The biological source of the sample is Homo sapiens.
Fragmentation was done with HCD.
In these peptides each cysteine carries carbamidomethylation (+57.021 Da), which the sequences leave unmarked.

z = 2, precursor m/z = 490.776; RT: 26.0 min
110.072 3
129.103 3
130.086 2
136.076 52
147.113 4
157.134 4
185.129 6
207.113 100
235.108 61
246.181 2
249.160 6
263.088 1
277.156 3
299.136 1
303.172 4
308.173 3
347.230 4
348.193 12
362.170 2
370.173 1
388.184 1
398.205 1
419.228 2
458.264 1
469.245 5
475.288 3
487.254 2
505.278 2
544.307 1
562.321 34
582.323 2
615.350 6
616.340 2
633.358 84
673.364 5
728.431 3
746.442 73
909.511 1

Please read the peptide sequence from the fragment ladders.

A neutral mass of 979.537 Da follows from the precursor at m/z 490.776 with charge 2+.

Take water plus a proton (19.018) as the start and read the y series from the C-terminus:
y1 147.113: +128.095 = K
y2 246.181: +99.068 = V
y3 347.230: +101.049 = T
y4 475.288: +128.058 = Q
y5 562.321: +87.033 = S
y6 633.358: +71.037 = A
y7 746.442: +113.084 = L/I
y8 909.511: +163.069 = Y
Mass difference, last y ion to MH+: 71.03 = A

b ladder (N-terminus first), start = proton (1.007):
b2 235.108: +234.101 = a gap that could be A + Y, or F + S, or H + P
b3 348.193: +113.085 = L/I
b4 419.228: +71.035 = A

The peptide in the match is AYIASQTVK, at 979.534 Da by calculation. Note that the steps do not separate L from I.

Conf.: firm, 99%
Fragment ions:
ion	m/z
y1 +K	147.113
y2 +V	246.181
y3 +T	347.230
y4 +Q	475.288
y5 +S	562.321
y6 +A	633.358
y7 +I	746.442
y8 +Y	909.511
b2 +AY	235.108
b3 +I	348.193
b4 +A	419.228
y1-H2O	129.103
y1-NH3	130.086
y4-NH3	458.264
y5-H2O	544.307
y6-H2O	615.350
y6-H2O 2+	308.173
y7-H2O	728.431
a2	207.113
int IA-CO	157.134
int IA	185.129
int YI-CO	249.160
int YI	277.156
int ASQT	388.184
immonium Y	136.076